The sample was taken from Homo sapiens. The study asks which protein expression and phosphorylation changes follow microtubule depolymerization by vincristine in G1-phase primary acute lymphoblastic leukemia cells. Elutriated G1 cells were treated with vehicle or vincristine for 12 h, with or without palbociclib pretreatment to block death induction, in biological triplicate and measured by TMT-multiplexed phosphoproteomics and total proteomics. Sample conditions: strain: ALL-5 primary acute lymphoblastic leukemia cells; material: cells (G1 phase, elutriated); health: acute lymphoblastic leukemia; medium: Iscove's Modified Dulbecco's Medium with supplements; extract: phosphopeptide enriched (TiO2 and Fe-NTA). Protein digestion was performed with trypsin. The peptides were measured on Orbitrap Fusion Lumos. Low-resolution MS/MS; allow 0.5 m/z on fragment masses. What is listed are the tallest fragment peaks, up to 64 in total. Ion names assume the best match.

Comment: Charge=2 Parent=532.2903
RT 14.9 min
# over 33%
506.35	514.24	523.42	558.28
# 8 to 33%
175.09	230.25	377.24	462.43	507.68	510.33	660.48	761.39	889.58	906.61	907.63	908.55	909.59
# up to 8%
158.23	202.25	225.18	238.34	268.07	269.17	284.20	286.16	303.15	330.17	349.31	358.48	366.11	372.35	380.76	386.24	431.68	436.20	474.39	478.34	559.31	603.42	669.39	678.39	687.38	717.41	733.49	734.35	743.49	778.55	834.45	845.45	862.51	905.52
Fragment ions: [(175.09, "y1"), (303.15, "y2"), (349.31, "a1"), (377.24, "b1"), (386.24, "y3-18"), (478.34, "a2"), (506.35, "b2"), (523.42, "p-18^2"), (558.28, "y5"), (559.31, "y5+i"), (660.48, "b4"), (669.39, "y6-18"), (687.38, "y6"), (733.49, "a5"), (743.49, "b5-18"), (761.39, "b5"), (889.58, "b6")]
ID: (+229.16)-FEPGTQR
Match confidence: very strong
Mods: a TMT 6/10/11-plex tag on the N-terminus | Molecular formula: C44[13C]4H75N12[15N]O14 | Cleavages seen: 5 of 6 | Order not shown by the fragments: P3-G4